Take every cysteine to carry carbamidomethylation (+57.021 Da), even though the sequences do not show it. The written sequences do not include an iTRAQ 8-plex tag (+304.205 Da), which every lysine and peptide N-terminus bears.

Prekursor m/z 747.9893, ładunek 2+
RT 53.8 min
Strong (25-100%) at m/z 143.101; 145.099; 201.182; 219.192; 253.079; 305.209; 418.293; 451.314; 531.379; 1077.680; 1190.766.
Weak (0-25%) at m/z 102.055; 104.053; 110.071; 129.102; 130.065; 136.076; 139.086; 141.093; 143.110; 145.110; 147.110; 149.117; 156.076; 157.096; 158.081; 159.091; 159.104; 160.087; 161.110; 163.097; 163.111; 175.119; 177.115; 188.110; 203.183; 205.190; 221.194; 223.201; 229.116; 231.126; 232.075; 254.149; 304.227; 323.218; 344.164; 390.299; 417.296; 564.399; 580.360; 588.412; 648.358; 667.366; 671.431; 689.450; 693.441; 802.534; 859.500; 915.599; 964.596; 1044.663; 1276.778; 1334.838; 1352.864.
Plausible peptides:
1) IIGTLLEK, probability 99%
Mods: only the fixed ones; Elemental formula: C55[13C]14H123N15[15N]2O18; Theoretical neutral mass: 1493.9642 Da; Error: -0.1 ppm; Matched intensity: 31%; Bonds covered: 6 of 7; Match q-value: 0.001; Neutral mass: 1493.964 Da; Residues whose order the peaks leave open: G3-T4
Fragment annotation:
y(1)	451.31
y(2)	580.36
y(3)	693.44
y(6)	964.60
y(7)	1077.68
b(1)	418.29
b(2)	531.38
b(4)	689.45
b(5)	802.53
b(7)	1044.66
b(4)-H2O	671.43
a(1)	390.30
Imm-E	102.06

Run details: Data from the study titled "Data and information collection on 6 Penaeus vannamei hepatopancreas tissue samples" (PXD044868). The sample is from Penaeus vannamei. The sample: material: hepatopancreas; treatment: white spot syndrome virus infection; time: 12 h post infection. Digestion of the proteins employed trypsin. Spectrometer: Q Exactive HF.